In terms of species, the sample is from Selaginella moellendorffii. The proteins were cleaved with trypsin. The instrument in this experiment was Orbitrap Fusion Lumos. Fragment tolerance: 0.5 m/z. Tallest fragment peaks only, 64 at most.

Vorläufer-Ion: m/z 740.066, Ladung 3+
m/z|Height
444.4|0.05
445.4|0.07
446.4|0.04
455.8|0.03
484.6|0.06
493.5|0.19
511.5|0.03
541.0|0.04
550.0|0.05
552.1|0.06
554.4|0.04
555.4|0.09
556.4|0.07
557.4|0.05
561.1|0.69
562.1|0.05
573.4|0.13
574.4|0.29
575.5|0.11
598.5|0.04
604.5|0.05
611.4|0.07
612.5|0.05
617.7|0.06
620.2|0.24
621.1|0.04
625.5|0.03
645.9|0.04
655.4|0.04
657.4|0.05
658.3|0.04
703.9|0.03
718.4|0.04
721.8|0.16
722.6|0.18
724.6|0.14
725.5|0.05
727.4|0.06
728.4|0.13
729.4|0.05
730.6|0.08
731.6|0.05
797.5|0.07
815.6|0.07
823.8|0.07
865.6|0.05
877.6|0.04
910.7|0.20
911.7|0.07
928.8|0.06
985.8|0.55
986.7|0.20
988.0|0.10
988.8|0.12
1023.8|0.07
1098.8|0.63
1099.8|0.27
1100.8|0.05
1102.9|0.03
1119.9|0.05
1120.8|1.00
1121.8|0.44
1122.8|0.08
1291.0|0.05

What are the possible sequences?
RTAEQAASLGIPLSVLDDHPK (near certain)

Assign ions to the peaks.
| m/z | ion |
|---|---|
| 493.5 | b10^2 |
| 550.0 | b11^2 |
| 561.1 | y10^2 |
| 598.5 | b12^2 |
| 611.4 | y5 |
| 617.7 | y11^2 |
| 724.6 | y6 |
| 725.5 | y6 iso1 |
| 728.4 | b7 |
| 729.4 | b7 iso1 |
| 797.5 | b8-H2O |
| 815.6 | b8 |
| 823.8 | y7 |
| 910.7 | y8 |
| 928.8 | b9 |
| 985.8 | b10 |
| 986.7 | b10 iso1 |
| 988.0 | b19^2 |
| 1023.8 | y9 |
| 1098.8 | b11 |
| 1099.8 | b11 iso1 |
| 1120.8 | y10 |
| 1121.8 | y10 iso1 |

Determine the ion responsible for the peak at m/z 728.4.
m/z 728.4 is b7: the first 7 residues (RTAEQAA), charge 1+.

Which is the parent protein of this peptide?
ribose-5-phosphate isomerase (SELMODRAFT_117990, D8SJ52), residues 66 to 86 (not unique: other genes encoding it, 1).

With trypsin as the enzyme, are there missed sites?
n = 1; after R1.

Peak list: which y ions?
y5, y6, y7, y8, y9, y10 and y11.